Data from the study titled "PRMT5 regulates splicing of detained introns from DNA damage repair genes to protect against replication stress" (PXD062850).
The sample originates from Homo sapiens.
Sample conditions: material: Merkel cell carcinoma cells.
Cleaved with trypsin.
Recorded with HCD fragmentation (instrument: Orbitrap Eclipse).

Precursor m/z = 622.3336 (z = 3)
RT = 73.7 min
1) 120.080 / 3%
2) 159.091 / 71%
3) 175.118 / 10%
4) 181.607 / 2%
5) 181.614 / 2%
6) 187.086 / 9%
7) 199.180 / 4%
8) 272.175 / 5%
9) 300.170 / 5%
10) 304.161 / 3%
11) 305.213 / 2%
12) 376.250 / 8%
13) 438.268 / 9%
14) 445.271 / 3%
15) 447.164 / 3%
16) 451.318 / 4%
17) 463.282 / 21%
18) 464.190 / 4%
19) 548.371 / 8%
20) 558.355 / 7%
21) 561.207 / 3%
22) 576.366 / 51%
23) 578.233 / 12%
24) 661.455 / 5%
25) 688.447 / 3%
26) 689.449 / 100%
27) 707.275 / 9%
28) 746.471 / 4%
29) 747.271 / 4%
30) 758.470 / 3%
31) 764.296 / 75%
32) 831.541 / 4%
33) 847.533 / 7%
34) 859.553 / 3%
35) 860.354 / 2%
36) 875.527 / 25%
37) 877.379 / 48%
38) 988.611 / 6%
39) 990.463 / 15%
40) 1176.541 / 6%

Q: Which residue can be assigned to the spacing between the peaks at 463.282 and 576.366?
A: Taking the difference yields 113.084, in agreement with leucine or isoleucine (L/I), residue mass 113.084.

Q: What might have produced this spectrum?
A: [+304.2071]-ASILWLIGENC[+57.0215]ER [confident]

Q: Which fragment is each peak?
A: 159.091 -> W immonium, 175.118 -> y1, 272.175 -> int. LW-CO, 300.170 -> int. LW, 304.161 -> y2, 305.213 -> tag ion, 376.250 -> b1, 445.271 -> b2-H2O, 447.164 -> y3-NH3, 463.282 -> b2, 464.190 -> y3, 548.371 -> a3, 558.355 -> b3-H2O, 561.207 -> y4-NH3, 576.366 -> b3, 578.233 -> y4, 661.455 -> a4, 689.449 -> b4, 707.275 -> y5, 747.271 -> y6-NH3, 764.296 -> y6, 847.533 -> a5, 860.354 -> y7-NH3, 875.527 -> b5, 877.379 -> y7, 988.611 -> b6, 990.463 -> y8, 1176.541 -> y9

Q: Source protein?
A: AP-3 complex subunit beta-1 (AP3B1, O00203), residues 497 to 509.

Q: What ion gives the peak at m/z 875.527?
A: The ion b5 accounts for m/z 875.527: the first 5 residues (ASILW), charge 1+.

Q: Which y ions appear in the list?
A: y1, y2, y3, y4, y5, y6, y7, y8 and y9.

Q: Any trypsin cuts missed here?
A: Zero.